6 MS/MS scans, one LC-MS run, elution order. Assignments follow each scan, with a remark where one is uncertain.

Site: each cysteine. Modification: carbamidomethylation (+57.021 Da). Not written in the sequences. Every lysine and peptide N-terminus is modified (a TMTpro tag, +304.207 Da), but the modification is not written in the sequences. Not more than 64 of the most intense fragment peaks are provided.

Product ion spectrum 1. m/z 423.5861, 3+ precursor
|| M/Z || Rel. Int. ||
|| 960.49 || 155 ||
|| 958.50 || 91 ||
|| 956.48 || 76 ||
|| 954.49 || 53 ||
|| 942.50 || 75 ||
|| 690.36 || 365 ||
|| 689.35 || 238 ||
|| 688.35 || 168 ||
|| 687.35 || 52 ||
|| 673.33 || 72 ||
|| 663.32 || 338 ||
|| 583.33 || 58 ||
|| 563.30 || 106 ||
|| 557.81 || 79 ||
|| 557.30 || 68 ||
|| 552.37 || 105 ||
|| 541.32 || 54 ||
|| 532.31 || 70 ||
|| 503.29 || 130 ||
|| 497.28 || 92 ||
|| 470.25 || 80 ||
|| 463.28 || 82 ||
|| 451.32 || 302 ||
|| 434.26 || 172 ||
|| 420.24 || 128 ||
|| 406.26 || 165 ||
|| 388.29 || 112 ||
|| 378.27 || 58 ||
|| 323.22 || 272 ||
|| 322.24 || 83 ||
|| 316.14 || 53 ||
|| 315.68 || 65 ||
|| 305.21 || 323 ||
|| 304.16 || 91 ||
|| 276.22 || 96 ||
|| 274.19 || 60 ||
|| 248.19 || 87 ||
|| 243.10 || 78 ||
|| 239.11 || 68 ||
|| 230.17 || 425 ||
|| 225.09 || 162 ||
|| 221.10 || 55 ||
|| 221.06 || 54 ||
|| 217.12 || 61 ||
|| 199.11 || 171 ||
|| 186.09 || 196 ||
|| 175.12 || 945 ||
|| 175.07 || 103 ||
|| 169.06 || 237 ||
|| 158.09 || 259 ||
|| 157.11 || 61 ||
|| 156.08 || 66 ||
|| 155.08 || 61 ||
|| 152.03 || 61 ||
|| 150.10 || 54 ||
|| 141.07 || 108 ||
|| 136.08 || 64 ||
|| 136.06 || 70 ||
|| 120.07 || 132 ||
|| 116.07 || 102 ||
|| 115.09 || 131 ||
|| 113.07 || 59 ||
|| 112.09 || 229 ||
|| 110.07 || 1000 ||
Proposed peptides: not identified
Neutral mass: 1267.736 Da

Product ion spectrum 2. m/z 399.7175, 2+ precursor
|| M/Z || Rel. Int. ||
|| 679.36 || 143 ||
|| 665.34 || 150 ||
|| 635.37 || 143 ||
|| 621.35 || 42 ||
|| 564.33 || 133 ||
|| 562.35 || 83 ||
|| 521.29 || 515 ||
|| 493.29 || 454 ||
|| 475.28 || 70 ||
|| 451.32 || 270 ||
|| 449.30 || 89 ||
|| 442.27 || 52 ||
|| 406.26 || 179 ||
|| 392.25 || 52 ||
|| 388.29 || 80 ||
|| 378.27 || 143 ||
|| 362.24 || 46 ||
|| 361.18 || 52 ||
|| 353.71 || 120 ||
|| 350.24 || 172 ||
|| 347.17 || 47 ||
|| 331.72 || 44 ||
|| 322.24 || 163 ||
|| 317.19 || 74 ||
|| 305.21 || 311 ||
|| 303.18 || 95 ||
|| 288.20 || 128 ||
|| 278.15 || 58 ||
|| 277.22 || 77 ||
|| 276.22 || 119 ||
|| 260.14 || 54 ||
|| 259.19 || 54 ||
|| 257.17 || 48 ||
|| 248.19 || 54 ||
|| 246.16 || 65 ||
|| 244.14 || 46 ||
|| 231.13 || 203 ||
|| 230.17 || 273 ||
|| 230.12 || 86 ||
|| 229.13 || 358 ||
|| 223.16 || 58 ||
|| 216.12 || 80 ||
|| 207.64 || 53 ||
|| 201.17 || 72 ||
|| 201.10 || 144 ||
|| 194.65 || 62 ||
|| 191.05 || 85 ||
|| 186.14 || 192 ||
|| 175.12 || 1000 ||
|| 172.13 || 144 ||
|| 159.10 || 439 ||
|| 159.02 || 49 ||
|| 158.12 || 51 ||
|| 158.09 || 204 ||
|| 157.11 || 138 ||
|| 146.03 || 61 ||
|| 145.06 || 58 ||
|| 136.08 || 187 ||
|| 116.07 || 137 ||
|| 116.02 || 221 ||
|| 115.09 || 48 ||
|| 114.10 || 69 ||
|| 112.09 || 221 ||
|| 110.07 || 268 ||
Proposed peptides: no reliable match
Neutral mass: 797.420 Da

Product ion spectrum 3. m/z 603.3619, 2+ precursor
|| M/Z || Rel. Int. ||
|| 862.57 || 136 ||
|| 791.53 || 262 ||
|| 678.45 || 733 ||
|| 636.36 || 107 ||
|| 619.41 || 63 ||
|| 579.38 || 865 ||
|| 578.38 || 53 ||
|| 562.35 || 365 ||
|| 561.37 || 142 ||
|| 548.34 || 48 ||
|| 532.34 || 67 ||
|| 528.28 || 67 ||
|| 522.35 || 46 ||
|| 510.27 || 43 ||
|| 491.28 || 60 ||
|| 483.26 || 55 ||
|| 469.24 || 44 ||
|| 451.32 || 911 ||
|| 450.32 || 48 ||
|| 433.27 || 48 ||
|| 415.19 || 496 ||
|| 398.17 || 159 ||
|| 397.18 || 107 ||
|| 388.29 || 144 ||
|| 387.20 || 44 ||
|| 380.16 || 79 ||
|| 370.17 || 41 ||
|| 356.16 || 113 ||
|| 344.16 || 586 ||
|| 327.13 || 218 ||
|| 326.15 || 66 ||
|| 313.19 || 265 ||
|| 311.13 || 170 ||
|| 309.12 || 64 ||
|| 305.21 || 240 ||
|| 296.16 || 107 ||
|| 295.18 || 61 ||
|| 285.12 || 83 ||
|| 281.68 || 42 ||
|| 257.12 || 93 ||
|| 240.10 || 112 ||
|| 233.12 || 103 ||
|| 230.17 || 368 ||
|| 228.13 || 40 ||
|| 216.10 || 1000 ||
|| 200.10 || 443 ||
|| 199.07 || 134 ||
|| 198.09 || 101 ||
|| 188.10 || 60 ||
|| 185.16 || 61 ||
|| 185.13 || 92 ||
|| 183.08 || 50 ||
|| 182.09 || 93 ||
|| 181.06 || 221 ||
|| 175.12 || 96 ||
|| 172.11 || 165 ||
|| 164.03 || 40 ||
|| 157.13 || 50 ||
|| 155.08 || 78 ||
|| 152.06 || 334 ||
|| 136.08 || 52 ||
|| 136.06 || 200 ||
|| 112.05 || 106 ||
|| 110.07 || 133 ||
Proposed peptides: unassigned
Neutral mass: 1204.709 Da

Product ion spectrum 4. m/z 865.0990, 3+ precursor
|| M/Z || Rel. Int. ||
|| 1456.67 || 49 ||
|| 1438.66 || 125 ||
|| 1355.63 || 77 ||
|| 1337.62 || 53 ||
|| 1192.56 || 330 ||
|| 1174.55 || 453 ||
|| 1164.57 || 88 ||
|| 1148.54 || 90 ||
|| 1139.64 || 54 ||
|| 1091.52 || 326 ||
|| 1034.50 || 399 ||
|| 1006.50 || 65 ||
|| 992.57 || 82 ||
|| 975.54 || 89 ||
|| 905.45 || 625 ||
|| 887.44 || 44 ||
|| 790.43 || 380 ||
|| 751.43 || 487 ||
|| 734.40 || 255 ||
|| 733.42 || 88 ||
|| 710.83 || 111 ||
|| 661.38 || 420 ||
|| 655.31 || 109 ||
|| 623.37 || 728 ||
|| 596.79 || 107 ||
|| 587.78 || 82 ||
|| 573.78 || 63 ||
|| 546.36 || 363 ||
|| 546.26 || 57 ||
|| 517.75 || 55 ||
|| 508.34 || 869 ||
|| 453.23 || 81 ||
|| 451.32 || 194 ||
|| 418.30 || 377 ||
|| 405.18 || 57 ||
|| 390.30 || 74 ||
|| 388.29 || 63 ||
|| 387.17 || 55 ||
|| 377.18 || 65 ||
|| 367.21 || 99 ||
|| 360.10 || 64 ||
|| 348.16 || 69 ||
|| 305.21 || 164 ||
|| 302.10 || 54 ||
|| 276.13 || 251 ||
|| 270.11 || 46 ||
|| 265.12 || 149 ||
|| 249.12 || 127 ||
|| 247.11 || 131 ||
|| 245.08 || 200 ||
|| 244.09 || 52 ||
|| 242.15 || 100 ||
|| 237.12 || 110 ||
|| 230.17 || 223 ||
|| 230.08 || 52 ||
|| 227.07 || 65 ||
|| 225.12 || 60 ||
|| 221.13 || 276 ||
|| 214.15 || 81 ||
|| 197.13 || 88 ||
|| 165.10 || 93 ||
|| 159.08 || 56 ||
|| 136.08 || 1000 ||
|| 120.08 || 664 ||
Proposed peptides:
1. EENIDQPGYCYLSPDGK [55%]
Neutral mass: 2592.275 Da
Assignments: immonium Y 136.08, int PDG 270.11, whole tag 305.21, y1 451.32, y2 508.34, y3 623.37, b4 790.43, b5-H2O 887.44, b5 905.45

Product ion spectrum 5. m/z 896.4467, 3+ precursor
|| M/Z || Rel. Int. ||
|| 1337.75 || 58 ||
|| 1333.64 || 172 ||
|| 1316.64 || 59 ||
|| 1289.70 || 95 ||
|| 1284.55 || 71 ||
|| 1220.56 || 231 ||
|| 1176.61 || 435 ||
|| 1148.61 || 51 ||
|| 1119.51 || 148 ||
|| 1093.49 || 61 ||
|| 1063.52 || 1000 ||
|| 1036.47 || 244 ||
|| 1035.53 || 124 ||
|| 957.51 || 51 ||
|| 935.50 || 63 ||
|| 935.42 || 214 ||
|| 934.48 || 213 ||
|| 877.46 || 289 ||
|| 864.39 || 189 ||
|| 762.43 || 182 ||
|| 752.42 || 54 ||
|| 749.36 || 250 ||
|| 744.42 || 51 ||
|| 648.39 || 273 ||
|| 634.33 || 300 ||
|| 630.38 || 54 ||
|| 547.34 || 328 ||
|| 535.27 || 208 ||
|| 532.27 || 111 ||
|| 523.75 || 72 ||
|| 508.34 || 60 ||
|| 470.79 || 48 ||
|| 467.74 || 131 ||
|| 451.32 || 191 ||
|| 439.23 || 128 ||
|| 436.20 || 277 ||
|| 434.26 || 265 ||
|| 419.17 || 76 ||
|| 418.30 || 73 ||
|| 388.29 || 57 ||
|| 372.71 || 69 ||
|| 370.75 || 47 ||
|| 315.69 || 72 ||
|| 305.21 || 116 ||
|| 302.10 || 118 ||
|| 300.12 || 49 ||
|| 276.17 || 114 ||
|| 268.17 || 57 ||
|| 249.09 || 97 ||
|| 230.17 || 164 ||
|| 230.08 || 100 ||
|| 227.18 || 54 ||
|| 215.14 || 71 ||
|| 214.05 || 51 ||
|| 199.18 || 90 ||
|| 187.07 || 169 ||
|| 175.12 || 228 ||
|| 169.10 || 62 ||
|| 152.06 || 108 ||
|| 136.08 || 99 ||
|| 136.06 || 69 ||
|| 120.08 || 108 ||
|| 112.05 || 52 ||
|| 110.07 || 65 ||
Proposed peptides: unassigned
Neutral mass: 2686.318 Da

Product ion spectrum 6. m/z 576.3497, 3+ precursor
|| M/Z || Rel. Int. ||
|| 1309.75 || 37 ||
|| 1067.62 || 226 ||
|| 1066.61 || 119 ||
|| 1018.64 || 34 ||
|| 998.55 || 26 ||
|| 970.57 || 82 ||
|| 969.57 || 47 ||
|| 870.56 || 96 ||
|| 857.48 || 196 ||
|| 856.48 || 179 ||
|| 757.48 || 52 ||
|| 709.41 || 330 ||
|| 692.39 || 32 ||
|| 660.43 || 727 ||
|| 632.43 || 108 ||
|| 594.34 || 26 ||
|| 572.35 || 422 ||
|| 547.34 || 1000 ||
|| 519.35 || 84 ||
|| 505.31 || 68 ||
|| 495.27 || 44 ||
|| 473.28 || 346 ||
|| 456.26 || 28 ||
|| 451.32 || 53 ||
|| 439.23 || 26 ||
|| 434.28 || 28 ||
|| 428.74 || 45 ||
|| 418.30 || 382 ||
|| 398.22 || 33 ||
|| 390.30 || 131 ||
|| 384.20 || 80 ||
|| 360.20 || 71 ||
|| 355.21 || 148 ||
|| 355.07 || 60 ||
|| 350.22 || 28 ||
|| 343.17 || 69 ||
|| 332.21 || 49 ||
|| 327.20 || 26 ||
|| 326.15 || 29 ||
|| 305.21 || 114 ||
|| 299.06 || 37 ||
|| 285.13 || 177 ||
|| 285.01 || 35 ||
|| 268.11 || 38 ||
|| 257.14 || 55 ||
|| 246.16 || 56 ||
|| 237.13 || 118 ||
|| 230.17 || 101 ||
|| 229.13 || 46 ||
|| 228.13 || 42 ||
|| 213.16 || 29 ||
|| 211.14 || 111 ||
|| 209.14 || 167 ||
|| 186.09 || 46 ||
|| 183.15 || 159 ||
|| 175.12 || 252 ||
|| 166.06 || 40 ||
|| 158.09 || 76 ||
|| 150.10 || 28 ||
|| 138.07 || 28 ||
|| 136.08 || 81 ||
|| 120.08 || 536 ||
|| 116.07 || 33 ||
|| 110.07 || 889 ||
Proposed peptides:
1. IEIPLFHVLNAR with an M+1 precursor [90%]
Bond coverage: 11 of 11
Neutral mass: 1726.027 Da (M+1 peak)
Order taken from the database: none
Assignments: immonium H 110.07, immonium F 120.08, y1-NH3 158.09, y1 175.12, int IP-CO 183.15, int NA 186.09, int HV-CO 209.14, int IP 211.14, int VL 213.16, int LN 228.13, y2-NH3 229.13, int HV 237.13, y2 246.16, int FH-CO 257.14, int FH 285.13, whole tag 305.21, int VLN 327.20, y3-NH3 343.17, int HVL 350.22, y6^2+ 355.21, y3 360.20, int FHV 384.20, a1 390.30, int LFH 398.22, b1 418.30, y7^2+ 428.74, y4-NH3 456.26, y4 473.28, int PLFH 495.27, a2 519.35, b2 547.34, y5 572.35, int PLFHV 594.34, a3 632.43, b3 660.43, y6-NH3 692.39, y6 709.41, b4 757.48, y7 856.48, y7 13C 857.48, b5 870.56, y8 969.57, y8 13C 970.57, y9 1066.61, y9 13C 1067.62

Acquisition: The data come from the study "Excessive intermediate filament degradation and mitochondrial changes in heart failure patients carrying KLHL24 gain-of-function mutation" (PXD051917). The sample was obtained from Homo sapiens. Digested with trypsin. Fragmentation: HCD; instrument: Orbitrap Exploris 480.